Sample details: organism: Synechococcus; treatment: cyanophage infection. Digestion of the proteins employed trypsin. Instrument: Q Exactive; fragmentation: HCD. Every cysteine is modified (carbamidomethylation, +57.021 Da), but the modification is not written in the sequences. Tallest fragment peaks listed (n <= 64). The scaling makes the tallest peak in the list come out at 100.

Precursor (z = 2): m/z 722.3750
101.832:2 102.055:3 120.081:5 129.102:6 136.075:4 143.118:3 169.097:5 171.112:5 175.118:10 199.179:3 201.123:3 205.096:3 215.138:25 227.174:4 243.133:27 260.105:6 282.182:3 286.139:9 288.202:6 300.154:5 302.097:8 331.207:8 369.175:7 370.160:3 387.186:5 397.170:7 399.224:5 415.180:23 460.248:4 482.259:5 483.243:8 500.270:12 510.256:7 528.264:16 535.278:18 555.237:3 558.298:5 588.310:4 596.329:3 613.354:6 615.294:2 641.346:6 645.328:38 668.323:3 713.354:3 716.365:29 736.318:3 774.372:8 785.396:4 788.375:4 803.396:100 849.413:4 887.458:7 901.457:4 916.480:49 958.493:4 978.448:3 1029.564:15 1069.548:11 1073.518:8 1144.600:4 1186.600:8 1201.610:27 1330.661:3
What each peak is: [(175.118, "y1 +R"), (331.207, "y3 +GV"), (460.248, "y4 +E"), (588.310, "y5 +Q"), (645.328, "y6 +G"), (716.365, "y7 +A"), (803.396, "y8 +S"), (916.480, "y9 +L"), (1029.564, "y10 +L"), (1201.610, "y12 +GD"), (1330.661, "y13 +E"), (243.133, "b2 +LE"), (300.154, "b3 +G"), (415.180, "b4 +D"), (528.264, "b5 +L"), (641.346, "b6 +L"), (397.170, "b4-18"), (510.256, "b5-18"), (215.138, "a2"), (387.186, "a4"), (500.270, "a5"), (613.354, "a6"), (199.179, "internal-LL-28"), (201.123, "internal-LS"), (227.174, "internal-LL"), (286.139, "internal-GDL"), (302.097, "internal-EGD"), (399.224, "internal-GDLL"), (102.055, "imm(E)")]
Top hit: LEGDLLSAGQEGVR
P(correct): 99%
Modifications: none
Bonds covered: 12 of 13
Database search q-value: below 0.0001
Residues the ladder does not order: G12-V13
Probably co-isolated: VCLDALESPAASGR [z=2] - b2 260.105, y6 558.298, y8 774.372, y9 887.458, y10 958.493, y11 1073.518, y12 1186.600